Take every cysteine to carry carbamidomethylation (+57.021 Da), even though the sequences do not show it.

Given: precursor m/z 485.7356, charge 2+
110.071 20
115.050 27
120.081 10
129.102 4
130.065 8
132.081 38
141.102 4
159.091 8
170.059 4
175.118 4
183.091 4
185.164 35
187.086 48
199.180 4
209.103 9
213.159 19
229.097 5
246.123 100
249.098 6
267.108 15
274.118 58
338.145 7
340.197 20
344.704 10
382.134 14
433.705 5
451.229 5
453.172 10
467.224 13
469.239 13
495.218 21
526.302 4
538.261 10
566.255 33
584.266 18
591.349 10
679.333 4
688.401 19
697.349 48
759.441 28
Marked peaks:
| m/z | ion |
|---|---|
| 340.197 | y_3 +HAL |
| 469.239 | y_4 +E |
| 584.266 | y_5 +D |
| 697.349 | y_6 +L |
| 274.118 | b_2 +SW |
| 451.229 | y_4-18 |
| 566.255 | y_5-18 |
| 679.333 | y_6-18 |
| 246.123 | a_2 |
| 209.103 | internal HA |
| 249.098 | internal EH-18 |
| 267.108 | internal EH |
| 338.145 | internal EHA |
| 382.134 | internal DEH |
| 453.172 | internal DEHA |
| 495.218 | internal LDEH |
| 110.071 | immonium H |
| 159.091 | immonium W |
Proposed peptide: SWLDEHAL, 0.99
PTMs: none; Theoretical neutral mass: 969.4556 Da; Precursor error: +1.1 ppm; Intensity explained: 57%; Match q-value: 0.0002; Source protein: AB hydrolase-1 domain-containing protein (Mp_5g24160, A0AAF6BLQ7); Residues: 375-382; Organism: Marchantia polymorpha; Neutral mass: 969.457 Da; Order not fixed by the main ion series: S1-W2, H6-L8

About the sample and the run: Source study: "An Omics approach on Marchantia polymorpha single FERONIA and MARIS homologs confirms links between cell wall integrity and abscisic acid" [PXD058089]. The sample derives from Marchantia polymorpha. Sample conditions: run type: fraction series; material: thallus with rhizoids; pooled conditions: Tak-1, Tak-2, Mpfer-1, Mpmri-1; extract: strong cation exchange fractionation; fraction: SCX fraction 8. The enzyme used for digestion was trypsin. The measurements used Q Exactive Plus as the mass spectrometer and HCD for fragmentation.